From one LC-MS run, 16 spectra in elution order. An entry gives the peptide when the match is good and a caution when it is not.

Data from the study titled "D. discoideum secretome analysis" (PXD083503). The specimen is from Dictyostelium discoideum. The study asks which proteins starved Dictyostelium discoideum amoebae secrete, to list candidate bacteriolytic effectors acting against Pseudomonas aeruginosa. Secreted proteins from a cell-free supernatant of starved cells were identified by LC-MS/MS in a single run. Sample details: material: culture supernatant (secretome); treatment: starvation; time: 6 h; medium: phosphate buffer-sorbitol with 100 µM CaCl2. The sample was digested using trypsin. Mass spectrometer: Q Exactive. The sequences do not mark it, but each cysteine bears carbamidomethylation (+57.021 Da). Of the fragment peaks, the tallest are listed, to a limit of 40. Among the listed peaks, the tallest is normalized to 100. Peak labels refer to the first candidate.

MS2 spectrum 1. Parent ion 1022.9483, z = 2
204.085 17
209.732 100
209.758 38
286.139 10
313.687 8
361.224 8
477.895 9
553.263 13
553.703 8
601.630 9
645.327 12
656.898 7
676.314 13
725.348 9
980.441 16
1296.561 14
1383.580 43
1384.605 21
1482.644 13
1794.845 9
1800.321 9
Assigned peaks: 645.33 [y5] | 980.44 [y8] | 1296.56 [y11] | 1383.58 [y12] | 1482.64 [y13]
Proposed sequence: GSTDTTVSGCVYGDNELNR (90%)
PTMs: only the fixed ones
Matched intensity: 25%
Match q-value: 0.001
Order not shown by the fragments: G1-T6, G9-V11, Y12-D14, N15-R19

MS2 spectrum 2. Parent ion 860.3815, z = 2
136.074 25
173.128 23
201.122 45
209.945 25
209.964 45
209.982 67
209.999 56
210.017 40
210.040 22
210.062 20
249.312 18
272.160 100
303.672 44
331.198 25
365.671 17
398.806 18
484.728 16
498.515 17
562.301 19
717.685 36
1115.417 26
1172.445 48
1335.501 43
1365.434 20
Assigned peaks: 136.07 [imm Y] | 173.13 [a2] | 201.12 [b2] | 272.16 [b3] | 331.20 [y3] | 1115.42 [y10] | 1172.45 [y11] | 1335.50 [y12]
Proposed sequence: SIAIYGGSYDCSDPSK (90%)
PTMs: only the fixed ones
Matched intensity: 41%
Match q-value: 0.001
Order not shown by the fragments: S1-I2, G7-D13, P14-K16

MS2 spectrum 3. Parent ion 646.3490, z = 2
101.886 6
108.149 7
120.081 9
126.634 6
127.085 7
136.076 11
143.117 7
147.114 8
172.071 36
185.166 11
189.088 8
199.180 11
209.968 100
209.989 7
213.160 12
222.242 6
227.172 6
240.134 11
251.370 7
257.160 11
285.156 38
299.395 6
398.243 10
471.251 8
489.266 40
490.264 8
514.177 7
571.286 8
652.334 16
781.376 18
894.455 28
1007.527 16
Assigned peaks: 136.08 [imm Y] | 147.11 [y1] | 172.07 [b2] | 189.09 [int TS] | 257.16 [a3] | 285.16 [b3] | 398.24 [b4] | 471.25 [y5-H2O] | 489.27 [y5] | 652.33 [y6] | 781.38 [y7] | 894.46 [y8] | 1007.53 [y9]
Proposed sequence: GNIIIEYPGTSK (99%)
PTMs: none
Matched intensity: 51%
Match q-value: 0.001
Order not shown by the fragments: G1-N2, P8-S11

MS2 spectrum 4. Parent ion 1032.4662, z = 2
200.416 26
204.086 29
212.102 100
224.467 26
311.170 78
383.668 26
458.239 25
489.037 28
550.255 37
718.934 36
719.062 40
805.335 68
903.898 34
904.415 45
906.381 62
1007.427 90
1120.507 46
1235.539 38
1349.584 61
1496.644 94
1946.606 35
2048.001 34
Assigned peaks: 212.10 [int PN] | 311.17 [int PNV] | 458.24 [int PNVF] | 550.26 [b5-H2O] | 805.34 [y7] | 903.90 [y16++] | 906.38 [y8] | 1007.43 [y9] | 1120.51 [y10] | 1235.54 [y11] | 1349.58 [y12] | 1496.64 [y13]
Proposed sequence: EQPNVFNDITTGANNCNR (90%)
PTMs: only the fixed ones
Matched intensity: 69%
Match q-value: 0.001
Order not shown by the fragments: E1-Q2, P3-V5, G12-R18

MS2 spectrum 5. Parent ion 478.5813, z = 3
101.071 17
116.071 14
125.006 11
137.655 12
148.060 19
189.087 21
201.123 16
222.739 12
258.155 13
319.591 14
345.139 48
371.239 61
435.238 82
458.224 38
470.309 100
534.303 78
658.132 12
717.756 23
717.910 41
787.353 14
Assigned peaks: 101.07 [imm Q] | 189.09 [a2] | 258.16 [y2-CH4SO] | 345.14 [b3] | 371.24 [y3-CH4SO] | 435.24 [y3] | 458.22 [b4] | 470.31 [y4-CH4SO] | 534.30 [y4] | 787.35 [b7]
Proposed sequence: SEQLVDDIVIM(+15.99)R (90%)
PTMs: oxidation on M11
Matched intensity: 73%
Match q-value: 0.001
Order not shown by the fragments: S1-Q3, V5-D7, I10-R12

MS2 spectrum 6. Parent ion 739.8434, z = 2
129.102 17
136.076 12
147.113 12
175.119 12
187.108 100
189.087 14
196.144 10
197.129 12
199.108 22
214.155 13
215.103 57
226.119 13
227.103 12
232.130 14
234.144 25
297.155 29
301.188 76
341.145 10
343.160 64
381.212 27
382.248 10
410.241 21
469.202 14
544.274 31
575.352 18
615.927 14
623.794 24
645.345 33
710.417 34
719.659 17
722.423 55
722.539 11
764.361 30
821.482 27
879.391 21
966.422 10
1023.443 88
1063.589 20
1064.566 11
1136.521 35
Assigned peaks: 129.10 [y1-H2O] | 136.08 [imm Y] | 147.11 [y1] | 187.11 [a2] | 215.10 [b2] | 234.14 [y2] | 343.16 [b3] | 381.21 [y3] | 544.27 [y4] | 623.79 [y11-H2O++] | 764.36 [y6] | 879.39 [y7] | 966.42 [y8] | 1023.44 [y9] | 1136.52 [y10]
Proposed sequence: DVQIGSDGYYFSK (99%)
PTMs: none
Matched intensity: 52%
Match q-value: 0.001
Order not shown by the fragments: D1-V2, G8-Y9

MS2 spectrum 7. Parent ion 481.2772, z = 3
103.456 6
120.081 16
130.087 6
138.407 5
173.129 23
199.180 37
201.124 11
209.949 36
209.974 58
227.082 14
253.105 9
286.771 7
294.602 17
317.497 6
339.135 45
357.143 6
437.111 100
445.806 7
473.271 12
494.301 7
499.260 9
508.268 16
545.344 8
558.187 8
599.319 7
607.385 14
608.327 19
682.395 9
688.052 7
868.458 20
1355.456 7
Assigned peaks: 120.08 [imm F] | 199.18 [a2] | 499.26 [y9-H2O++] | 508.27 [y9++] | 545.34 [y5] | 599.32 [y11-H2O++] | 608.33 [y11++] | 682.40 [y6] | 868.46 [y8]
Proposed sequence: IISLFGEHTIVGR (90%)
PTMs: none
Matched intensity: 26%
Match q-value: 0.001
Order not shown by the fragments: S3-L4, G6-E7, T9-R13

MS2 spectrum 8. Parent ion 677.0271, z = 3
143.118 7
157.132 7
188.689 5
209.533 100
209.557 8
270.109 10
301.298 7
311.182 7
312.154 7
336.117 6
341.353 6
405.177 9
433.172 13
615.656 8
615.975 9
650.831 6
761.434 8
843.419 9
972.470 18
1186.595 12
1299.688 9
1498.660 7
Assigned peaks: 157.13 [a2] | 270.11 [int PGD] | 336.12 [int GDY] | 433.17 [int PGDY] | 843.42 [y8] | 972.47 [y9] | 1186.60 [y11] | 1299.69 [y12]
Proposed sequence: IAPGDYIITIESNHISSAK (60%)

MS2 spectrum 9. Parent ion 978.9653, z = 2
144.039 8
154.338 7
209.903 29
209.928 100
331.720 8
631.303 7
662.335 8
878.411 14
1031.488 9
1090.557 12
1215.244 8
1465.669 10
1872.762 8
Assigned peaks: 662.34 [y6] | 878.41 [y8] | 1090.56 [y10] | 1465.67 [y13]
Proposed sequence: SGSIFNNM(+15.99)IVTDSVEEAK (60%)

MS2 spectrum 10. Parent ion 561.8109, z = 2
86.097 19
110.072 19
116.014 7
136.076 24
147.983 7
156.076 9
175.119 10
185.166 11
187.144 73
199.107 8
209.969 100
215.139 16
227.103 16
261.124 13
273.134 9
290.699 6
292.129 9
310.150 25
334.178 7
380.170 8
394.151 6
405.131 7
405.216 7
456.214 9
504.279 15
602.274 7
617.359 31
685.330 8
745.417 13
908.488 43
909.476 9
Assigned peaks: 86.10 [imm L/I] | 136.08 [imm Y] | 175.12 [y1] | 187.14 [a2] | 215.14 [b2] | 292.13 [int YQ] | 405.22 [int IYQ] | 504.28 [y4] | 617.36 [y5] | 745.42 [y6] | 908.49 [y7]
Proposed sequence: TIYQLLTDR (99%)
PTMs: none
Matched intensity: 47%
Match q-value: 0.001
Order not shown by the fragments: T1-I2, L6-D8

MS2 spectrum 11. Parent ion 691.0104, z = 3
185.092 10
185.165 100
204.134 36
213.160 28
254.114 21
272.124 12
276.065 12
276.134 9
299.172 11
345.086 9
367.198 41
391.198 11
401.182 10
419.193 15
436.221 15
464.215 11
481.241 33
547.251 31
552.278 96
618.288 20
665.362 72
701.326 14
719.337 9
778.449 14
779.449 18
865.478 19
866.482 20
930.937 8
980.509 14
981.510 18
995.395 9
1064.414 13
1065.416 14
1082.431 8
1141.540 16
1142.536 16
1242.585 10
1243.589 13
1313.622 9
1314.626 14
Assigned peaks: 185.09 [int PS] | 185.17 [a2] | 204.13 [y2] | 213.16 [b2] | 254.11 [int PSS-H2O] | 272.12 [int PSS] | 276.07 [int CD] | 276.13 [int FQ] | 299.17 [int IAN] | 367.20 [y3] | 419.19 [int PSSF] | 464.22 [y4-NH3] | 481.24 [y4] | 547.25 [int PSSFQ] | 552.28 [y5] | 618.29 [int PSSFQA] | 665.36 [y6] | 778.45 [y7] | 865.48 [y8] | 866.48 [y8 iso1] | 980.51 [y9]
Proposed sequence: VIPSSFQATCDSLIANYGK (99%)
PTMs: only the fixed ones
Matched intensity: 73%
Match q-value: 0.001
Order not shown by the fragments: V1-I2, P3-C10, G18-K19

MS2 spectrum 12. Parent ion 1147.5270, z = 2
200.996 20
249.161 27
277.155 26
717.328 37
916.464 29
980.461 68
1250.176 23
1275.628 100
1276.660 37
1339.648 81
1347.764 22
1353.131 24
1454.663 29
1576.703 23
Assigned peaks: 249.16 [a2] | 277.16 [b2] | 916.46 [y10-CH4SO] | 980.46 [y10] | 1339.65 [y13] | 1454.66 [y14]
Proposed sequence: IYETFGEDPYVASM(+15.99)MGAAAVR (30%) or IYETFGEDPYVASMM(+15.99)GAAAVR (25%)
The site of the modification is ambiguous.

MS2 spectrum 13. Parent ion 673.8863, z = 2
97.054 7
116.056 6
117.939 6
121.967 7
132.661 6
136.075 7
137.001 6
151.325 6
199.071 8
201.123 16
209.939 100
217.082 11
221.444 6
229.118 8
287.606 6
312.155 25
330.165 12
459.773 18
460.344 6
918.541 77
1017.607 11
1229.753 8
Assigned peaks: 136.08 [imm Y] | 199.07 [b2-H2O] | 201.12 [int SI] | 217.08 [b2] | 312.16 [b3-H2O] | 330.17 [b3] | 459.77 [y8++] | 918.54 [y8] | 1017.61 [y9]
Proposed sequence: ESIVPGVTYILR (90%)
PTMs: none
Matched intensity: 51%
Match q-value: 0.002
Order not shown by the fragments: E1-S2, P5-R12

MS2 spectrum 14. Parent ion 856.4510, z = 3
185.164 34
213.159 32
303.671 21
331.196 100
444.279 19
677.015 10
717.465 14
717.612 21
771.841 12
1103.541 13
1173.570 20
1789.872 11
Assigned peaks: 185.16 [a2] | 213.16 [b2] | 331.20 [y3] | 444.28 [y4] | 1173.57 [y10]
Proposed sequence: VLVDNKEIQAGNLADDWELLPSK (60%)

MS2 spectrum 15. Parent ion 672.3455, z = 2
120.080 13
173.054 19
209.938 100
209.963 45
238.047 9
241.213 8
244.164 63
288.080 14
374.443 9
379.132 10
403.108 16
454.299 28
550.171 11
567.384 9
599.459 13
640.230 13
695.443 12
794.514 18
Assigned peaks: 120.08 [imm F] | 173.05 [b2] | 244.16 [y2] | 288.08 [b3] | 403.11 [b4] | 454.30 [y4] | 550.17 [b5] | 567.38 [y5] | 695.44 [y6] | 794.51 [y7]
Proposed sequence: DGDDFVQLPIPK (99%)
PTMs: none
Matched intensity: 49%
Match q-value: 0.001
Order not shown by the fragments: D1-G2, P9-I10, P11-K12

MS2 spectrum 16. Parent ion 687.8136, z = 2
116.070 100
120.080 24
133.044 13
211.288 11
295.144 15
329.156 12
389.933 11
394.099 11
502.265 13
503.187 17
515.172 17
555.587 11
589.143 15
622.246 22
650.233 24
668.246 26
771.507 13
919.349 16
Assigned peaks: 116.07 [y1] | 133.04 [imm C(cam)] | 503.19 [b5] | 919.35 [b9]
Proposed sequence: GDCGISDDVVAGLP (60%)